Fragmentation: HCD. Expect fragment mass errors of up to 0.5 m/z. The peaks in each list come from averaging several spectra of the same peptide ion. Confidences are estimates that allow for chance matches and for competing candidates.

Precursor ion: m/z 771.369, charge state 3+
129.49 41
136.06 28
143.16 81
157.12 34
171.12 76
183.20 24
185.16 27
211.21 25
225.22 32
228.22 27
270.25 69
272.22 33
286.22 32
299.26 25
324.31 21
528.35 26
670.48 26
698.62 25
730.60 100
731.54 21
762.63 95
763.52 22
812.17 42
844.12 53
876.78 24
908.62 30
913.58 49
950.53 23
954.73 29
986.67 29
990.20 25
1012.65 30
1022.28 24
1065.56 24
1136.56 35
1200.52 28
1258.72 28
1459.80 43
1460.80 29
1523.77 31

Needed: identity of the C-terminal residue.
Lysine (K).

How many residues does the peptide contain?
21 residues long.

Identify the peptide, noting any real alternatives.
GLVAGVEYPLLADHM(+15.99)SDYM(+15.99)AK (99%)

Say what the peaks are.
762.63 (y13 2+), 143.16 (a2), 171.12 (b2), 270.25 (b3), 844.12 (y14 2+), 1523.77 (y13), 908.62 (y15 2+), 986.67 (y17 2+), 136.06 (Imm-Y), 1200.52 (y10), 528.35 (y4), 183.20 (y3 2+), 1022.28 (y18 2+)

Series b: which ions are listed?
b2 and b3.

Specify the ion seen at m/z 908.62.
The ion y15 2+ accounts for m/z 908.62: the last 15 residues (EYPLLADHMSDYMAK), charge 2+.

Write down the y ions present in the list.
y3, y4, y10, y13, y14, y15, y17 and y18.